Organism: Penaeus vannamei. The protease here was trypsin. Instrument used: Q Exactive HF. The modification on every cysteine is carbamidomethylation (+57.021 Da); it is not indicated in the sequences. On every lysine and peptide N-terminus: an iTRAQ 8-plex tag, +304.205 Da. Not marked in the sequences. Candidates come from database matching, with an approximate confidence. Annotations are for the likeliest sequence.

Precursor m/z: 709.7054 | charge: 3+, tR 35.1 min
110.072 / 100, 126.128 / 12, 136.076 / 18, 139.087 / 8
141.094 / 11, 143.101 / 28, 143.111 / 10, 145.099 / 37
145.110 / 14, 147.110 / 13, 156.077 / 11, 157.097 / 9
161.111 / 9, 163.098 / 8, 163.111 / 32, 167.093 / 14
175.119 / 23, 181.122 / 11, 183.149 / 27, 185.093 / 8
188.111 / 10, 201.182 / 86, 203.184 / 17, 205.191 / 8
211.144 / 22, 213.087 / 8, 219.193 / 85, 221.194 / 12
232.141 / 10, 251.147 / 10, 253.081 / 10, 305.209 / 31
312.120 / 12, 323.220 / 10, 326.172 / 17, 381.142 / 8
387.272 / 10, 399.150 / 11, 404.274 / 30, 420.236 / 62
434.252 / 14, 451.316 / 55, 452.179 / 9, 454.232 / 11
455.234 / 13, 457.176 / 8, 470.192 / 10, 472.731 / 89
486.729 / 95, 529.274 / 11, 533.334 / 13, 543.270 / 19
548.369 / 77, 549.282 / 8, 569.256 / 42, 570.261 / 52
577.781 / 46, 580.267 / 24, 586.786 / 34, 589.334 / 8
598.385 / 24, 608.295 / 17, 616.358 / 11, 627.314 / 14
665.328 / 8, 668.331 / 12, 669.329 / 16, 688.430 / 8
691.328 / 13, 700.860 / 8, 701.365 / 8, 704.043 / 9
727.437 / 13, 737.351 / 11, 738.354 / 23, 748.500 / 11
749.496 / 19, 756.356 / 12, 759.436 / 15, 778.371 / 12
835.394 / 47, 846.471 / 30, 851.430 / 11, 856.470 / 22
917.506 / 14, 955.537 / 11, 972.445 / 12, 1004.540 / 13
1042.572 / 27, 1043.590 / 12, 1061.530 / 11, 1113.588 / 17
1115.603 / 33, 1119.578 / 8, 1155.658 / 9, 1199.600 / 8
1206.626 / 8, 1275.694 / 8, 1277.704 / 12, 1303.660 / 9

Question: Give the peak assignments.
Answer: imm H = 110.07, b1 = 420.24, y1 = 451.32, b6++ = 486.73, b7++ = 543.27, b8-H2O++ = 577.78, b2 = 580.27, b8++ = 586.79, y2 = 598.39, b9-H2O++ = 627.31, y3 = 727.44, b11-H2O++ = 756.36, b4 = 778.37, b5 = 835.39, y4 = 856.47, y5 = 955.54, b6 = 972.45, y6 = 1042.57, y7 = 1155.66, y8-NH3 = 1275.69

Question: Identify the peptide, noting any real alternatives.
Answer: DCPTGHLSVEEFK, probability 99%

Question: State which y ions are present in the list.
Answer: y1, y2, y3, y4, y5, y6 and y7.

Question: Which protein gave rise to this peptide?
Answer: Putative Ca2+ sensor (C7M84_016142, A0A423SNS5), residues 37 to 49.

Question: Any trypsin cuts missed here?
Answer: No site was missed.

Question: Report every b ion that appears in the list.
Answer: b1, b2, b4, b5, b6, b7 and b8.